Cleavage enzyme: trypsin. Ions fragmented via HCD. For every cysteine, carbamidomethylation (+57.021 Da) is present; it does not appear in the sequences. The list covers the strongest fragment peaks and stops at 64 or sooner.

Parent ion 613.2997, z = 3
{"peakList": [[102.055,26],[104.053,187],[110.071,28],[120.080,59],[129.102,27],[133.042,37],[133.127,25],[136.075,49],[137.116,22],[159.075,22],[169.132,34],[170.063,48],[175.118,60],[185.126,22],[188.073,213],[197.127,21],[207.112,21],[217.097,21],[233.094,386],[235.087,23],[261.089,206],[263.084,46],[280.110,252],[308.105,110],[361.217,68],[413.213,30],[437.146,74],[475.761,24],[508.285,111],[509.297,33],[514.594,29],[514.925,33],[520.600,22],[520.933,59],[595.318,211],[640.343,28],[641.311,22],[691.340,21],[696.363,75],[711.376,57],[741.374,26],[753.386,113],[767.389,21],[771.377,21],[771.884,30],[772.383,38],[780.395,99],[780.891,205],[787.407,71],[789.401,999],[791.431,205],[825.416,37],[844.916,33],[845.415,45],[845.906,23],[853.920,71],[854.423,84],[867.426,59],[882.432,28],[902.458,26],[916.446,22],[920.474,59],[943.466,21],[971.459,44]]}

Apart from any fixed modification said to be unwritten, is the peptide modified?
No, none to report.

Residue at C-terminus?
Arginine [R].

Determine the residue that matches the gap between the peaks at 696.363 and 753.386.
Difference 57.023, in line with glycine (G) (residue mass 57.021).

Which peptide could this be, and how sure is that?
MEPVRETGANGTSFSVR, 99%

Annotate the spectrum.
  102.055 imm E
  104.053 imm M
  120.080 imm F
  159.075 int. TG
  169.132 int. PV-CO
  175.118 y(1)
  197.127 int. PV
  233.094 a(2)
  261.089 b(2)
  361.217 y(3)
  508.285 y(4)
  595.318 y(5)
  640.343 int. PVRETG
  691.340 y(13)++
  696.363 y(6)
  753.386 y(7)
  780.395 y(15)-H2O++
  780.891 y(15)-NH3++
  789.401 y(15)++
  844.916 y(16)-H2O++
  845.415 y(16)-NH3++
  853.920 y(16)++
  854.423 y(16)++ 13C
  867.426 y(8)
  943.466 a(9)
  971.459 b(9)

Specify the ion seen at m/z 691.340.
What appears at m/z 691.340 is y(13)++, namely the last 13 residues (RETGANGTSFSVR), charge 2+.